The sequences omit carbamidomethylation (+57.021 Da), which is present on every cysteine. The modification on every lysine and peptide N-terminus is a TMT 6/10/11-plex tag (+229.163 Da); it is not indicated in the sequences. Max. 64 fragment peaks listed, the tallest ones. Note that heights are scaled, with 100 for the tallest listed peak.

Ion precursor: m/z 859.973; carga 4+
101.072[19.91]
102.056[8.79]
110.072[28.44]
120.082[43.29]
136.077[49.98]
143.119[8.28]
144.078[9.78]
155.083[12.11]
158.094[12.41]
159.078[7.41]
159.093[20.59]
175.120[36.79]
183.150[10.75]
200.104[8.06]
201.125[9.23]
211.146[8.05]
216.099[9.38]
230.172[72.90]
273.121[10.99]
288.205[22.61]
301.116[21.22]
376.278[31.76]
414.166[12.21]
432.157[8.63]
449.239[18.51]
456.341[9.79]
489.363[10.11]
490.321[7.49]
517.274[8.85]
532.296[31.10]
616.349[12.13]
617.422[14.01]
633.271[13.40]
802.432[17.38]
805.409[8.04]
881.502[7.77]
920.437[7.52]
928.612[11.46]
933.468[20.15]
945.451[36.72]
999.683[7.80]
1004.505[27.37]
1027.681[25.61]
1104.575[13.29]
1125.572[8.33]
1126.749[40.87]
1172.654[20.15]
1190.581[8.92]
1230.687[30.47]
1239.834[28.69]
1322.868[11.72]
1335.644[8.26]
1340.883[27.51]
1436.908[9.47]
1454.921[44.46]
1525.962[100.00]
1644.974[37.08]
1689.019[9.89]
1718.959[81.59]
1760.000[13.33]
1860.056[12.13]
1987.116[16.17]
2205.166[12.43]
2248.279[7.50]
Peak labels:
101.072,imm Q
102.056,imm E
110.072,imm H
136.077,imm Y
158.094,y1-17
175.120,y1
200.104,int. AGA
230.172,intact tag
449.239,y3
805.409,y6
928.612,b4
933.468,y8
999.683,a5
1004.505,y9
1027.681,b5
1126.749,b6
1239.834,b7
1322.868,b8-18
1340.883,b8
1436.908,b9-18
1454.921,b9
1525.962,b10
1689.019,b11
1718.959,parent^2+
Assignment: KIPMVVLTNAYSASASEIVAGALQDHHR - 0.90
Mods: only the fixed ones
Chemical formula: C146[13C]8H252N40[15N]2O44S
Calculated mass: 3435.8702 Da
Intensity explained: 54%
Protein: C-terminal processing peptidase-3, periplasmic (ctp, Q0KET9)

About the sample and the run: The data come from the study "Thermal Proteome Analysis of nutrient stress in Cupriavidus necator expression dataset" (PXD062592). The sample originates from Cupriavidus necator H16. Experimental condition: strain: H16; material: cells. For digestion, trypsin was used. Mass spectrometer used: Q Exactive. Fragment peaks have been charge-reduced to 1+ wherever their charge could be determined.